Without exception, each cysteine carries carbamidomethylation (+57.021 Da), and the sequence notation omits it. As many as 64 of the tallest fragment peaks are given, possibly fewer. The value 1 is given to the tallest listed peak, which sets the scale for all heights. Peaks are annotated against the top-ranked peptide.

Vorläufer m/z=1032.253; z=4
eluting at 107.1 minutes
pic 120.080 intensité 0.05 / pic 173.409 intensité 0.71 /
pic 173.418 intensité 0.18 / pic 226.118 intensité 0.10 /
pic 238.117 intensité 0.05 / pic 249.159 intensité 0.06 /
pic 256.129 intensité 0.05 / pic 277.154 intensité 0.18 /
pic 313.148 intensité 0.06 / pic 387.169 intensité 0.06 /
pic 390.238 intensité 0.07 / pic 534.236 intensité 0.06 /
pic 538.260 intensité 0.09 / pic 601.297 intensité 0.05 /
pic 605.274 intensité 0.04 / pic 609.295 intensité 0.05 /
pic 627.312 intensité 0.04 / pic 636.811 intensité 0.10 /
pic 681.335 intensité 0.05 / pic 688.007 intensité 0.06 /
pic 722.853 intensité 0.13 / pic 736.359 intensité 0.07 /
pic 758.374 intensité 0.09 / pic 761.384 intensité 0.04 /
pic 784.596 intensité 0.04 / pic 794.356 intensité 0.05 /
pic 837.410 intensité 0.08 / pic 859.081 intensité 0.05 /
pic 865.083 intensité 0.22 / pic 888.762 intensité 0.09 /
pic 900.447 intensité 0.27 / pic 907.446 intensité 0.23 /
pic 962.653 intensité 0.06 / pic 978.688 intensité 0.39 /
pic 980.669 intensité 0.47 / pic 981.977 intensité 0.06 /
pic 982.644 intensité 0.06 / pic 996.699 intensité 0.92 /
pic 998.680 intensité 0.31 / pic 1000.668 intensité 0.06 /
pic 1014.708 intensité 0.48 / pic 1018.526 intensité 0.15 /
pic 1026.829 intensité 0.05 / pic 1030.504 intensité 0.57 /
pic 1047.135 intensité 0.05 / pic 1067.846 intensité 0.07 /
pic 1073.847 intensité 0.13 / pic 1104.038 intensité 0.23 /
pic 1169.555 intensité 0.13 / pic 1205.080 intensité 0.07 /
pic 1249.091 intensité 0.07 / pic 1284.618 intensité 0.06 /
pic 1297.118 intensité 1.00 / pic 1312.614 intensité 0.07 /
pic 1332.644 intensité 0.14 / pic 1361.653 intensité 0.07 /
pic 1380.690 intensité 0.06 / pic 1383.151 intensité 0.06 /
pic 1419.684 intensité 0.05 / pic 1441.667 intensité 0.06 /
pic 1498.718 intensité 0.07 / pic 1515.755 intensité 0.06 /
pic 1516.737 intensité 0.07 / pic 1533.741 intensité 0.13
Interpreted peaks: [(1297.118, "y25++"), (1030.504, "y20++"), (900.447, "y18++"), (1104.038, "y21++"), (907.446, "b8+"), (865.083, "y25+++"), (277.154, "b2+"), (1018.526, "y10+"), (1332.644, "y26++"), (1533.741, "b15+"), (1073.847, "y32+++"), (1169.555, "y22++"), (226.118, "int QP"), (888.762, "y26+++"), (1361.653, "b13+"), (736.359, "y21+++"), (390.238, "b3+"), (1516.737, "b15-NH3+"), (1205.080, "y23++"), (249.159, "a2+"), (1383.151, "y27++"), (534.236, "int PSAMF"), (1380.690, "y14+"), (1441.667, "b28-H2O++"), (981.977, "y19++"), (1515.755, "b15-H2O+"), (387.169, "int PSAM"), (313.148, "int SQP"), (238.117, "int APS-H2O"), (256.129, "int APS"), (120.080, "F immonium"), (761.384, "b7-H2O+")]
Suggested sequence: YLLSQSSQPQSAATAPSAMFPYPGQHGPAHPAFSIGSPSR (90%)
Elemental formula: C184H273N51O56S; Theoretical neutral mass: 4124.9803 Da; Intensity explained: 48%; Backbone bonds with an ion: 14 of 39; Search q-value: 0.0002; Organism: Homo sapiens; Observed mass: 4124.983 Da

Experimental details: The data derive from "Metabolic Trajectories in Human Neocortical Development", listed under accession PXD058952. Sample source (organism): Homo sapiens. Protein digestion was performed with trypsin. The mass spectrometer used was Orbitrap Fusion, with HCD as the fragmentation method.